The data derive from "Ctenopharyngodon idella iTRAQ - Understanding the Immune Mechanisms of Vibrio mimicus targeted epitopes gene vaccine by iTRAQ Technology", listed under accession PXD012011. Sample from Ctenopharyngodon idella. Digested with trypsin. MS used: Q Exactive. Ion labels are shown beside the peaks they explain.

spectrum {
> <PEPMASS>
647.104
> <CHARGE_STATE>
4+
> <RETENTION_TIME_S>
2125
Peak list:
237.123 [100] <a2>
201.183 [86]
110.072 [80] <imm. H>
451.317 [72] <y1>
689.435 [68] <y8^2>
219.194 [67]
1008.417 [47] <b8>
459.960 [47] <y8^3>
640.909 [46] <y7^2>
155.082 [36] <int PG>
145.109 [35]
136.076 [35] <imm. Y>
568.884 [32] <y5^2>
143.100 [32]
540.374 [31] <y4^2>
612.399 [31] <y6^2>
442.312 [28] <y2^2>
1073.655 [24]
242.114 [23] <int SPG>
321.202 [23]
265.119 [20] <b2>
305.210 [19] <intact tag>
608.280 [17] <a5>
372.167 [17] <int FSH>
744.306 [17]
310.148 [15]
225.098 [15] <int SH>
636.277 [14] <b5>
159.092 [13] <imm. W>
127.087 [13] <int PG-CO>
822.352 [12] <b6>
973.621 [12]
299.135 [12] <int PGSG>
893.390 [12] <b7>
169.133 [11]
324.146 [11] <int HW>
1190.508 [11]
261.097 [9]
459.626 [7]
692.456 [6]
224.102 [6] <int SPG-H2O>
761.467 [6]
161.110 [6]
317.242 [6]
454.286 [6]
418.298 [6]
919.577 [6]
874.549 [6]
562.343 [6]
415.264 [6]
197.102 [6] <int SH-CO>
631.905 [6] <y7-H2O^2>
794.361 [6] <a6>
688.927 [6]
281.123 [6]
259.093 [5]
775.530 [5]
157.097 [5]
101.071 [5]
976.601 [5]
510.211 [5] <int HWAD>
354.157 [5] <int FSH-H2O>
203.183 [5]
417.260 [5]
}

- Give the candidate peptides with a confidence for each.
  #1 TYFSHWADLSPGSGPVK[iTRAQ8plex]K[iTRAQ8plex] - 0.99

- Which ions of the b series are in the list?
  b2, b5, b6, b7 and b8.